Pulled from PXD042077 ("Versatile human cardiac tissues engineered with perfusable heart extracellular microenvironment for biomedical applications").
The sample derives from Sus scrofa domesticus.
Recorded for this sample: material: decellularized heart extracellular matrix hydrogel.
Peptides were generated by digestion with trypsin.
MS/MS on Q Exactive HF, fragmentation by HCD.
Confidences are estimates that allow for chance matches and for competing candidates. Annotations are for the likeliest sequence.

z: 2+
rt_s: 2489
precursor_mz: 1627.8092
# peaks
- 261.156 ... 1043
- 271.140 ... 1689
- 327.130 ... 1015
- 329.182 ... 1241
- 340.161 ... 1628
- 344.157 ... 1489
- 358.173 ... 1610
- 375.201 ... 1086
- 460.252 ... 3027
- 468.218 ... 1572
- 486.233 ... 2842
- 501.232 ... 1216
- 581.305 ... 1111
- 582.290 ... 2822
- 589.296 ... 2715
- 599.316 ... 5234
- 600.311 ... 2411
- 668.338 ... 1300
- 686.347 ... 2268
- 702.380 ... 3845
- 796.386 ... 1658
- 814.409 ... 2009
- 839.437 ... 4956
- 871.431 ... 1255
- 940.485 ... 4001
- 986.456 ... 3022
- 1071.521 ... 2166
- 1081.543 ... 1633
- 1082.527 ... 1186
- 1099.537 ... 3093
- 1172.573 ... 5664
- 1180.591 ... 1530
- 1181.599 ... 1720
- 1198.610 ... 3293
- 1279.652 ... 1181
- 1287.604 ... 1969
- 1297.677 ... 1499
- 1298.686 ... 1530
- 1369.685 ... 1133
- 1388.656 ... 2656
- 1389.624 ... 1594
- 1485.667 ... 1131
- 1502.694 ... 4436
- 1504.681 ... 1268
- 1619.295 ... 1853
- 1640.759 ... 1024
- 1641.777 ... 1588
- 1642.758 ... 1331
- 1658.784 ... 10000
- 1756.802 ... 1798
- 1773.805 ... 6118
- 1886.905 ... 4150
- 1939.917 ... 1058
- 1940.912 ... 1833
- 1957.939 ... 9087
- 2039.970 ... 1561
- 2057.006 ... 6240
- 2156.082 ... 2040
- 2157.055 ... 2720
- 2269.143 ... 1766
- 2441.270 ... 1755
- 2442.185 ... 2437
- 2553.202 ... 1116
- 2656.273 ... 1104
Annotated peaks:
  261.156 y2
  460.252 y4
  589.296 y5
  702.380 y6
  839.437 y7
  940.485 y8
  1071.521 y9
  1172.573 y10
  1287.604 y11
  1388.656 y12
  1502.694 y13
  1658.784 y15
  1773.805 y16
  1886.905 y17
  1957.939 y18
  2057.006 y19
  2156.082 y20
  2269.143 y21
  2656.273 y25
  271.140 b3
  358.173 b4
  486.233 b5
  599.316 b6
  686.347 b7
  814.409 b8
  871.431 b9
  986.456 b10
  1099.537 b11
  1198.610 b12
  1297.677 b13
  2553.202 b25
  1485.667 y13-17
  1640.759 y15-18
  1641.777 y15-17
  1756.802 y16-17
  1939.917 y18-18
  1940.912 y18-17
  2039.970 y19-17
  340.161 b4-18
  468.218 b5-18
  581.305 b6-18
  582.290 b6-17
  668.338 b7-18
  796.386 b8-18
  1081.543 b11-18
  1082.527 b11-17
  1180.591 b12-18
  1279.652 b13-18
  1619.295 precursor-17(2+)
  329.182 internal SQL
  344.157 internal QSQ
  1181.599 b12-18 13C
  1298.686 b13 13C
Candidates:
#1 AAQSQLSQGDLVVAIDGVNTDTMTHLEAQNK | confident, 99%
Chemical formula: C135H224N40O51S
Calculated mass: 3253.5885 Da
Mass error: +4.7 ppm
Cleavages seen: 25 of 30
Stretches of unproven order: A1-Q3, G17-V18, A28-Q29, N30-K31